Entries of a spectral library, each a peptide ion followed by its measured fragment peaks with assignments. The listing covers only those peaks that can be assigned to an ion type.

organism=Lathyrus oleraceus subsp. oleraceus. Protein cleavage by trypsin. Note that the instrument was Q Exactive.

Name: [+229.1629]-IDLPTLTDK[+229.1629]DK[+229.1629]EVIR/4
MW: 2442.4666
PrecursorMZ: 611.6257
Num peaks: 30
158.092 4 y1-17
175.119 39 y1
230.170 69 whole tag
271.176 3 y2-17
288.203 8 y2
315.259 20 a1
343.254 15 b1
387.271 11 y3
458.281 100 b2
543.371 6 a3
571.365 45 b3
668.420 2 b4
719.446 5 b9-18^2
730.944 3 y8^2
751.456 8 b5-18
769.465 11 b5
873.573 38 y5
882.557 7 b6
1098.624 6 b8
1345.858 41 y7
1544.907 4 y9-17
1561.935 9 y9
1570.919 12 b10
1675.012 7 y10
1776.058 8 y11
1856.105 6 y12-17
1873.115 48 y12
2029.213 5 a12
2057.207 15 b12
2443.472 69 precursor
Match confidence: near certain

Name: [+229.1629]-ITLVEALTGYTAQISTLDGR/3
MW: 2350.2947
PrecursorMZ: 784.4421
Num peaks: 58
112.087 3 Imm-R-17
136.076 37 Imm-Y
145.097 4 TA-28 internal
155.081 2 TA-18 internal
158.092 8 y1-17
172.108 3 AQ-28 internal
173.092 6 TA internal
175.119 10 y1
183.077 4 EA-18 internal
187.144 3 TL-28 internal
189.087 2 ST internal
197.128 7 TL-18 internal
200.103 7 AQ internal
201.087 3 EA internal
215.114 5 y2-17
215.139 5 TL internal
221.092 3 GY internal
229.118 3 VE internal
230.170 32 whole tag
232.140 64 y2
237.123 3 YT-28 internal
242.149 3 QI internal
247.108 4 YT-18 internal
265.118 4 YT internal
301.151 5 TAQ internal
304.129 7 TGY-18 internal
315.259 5 a1
322.139 5 TGY internal
330.140 4 y3-17
343.254 15 b1
347.166 7 y3
444.302 22 b2
460.251 5 y4
529.391 5 a3
539.376 5 b3-18
557.386 59 b3
561.299 5 y5
628.458 6 a4
648.331 33 y6
656.454 66 b4
761.415 25 y7
828.541 2 a6
838.524 4 b6-18
856.534 100 b6
872.450 6 y8-17
889.474 15 y8
941.620 2 a7
942.509 3 y9-18
960.515 20 y9
969.619 18 b7
1052.656 8 b8-18
1061.558 7 y10
1070.667 7 b8
1109.678 5 b9-18
1127.688 3 b9
1224.628 3 y11
1281.639 13 y12
1382.690 4 y13
Match confidence: near certain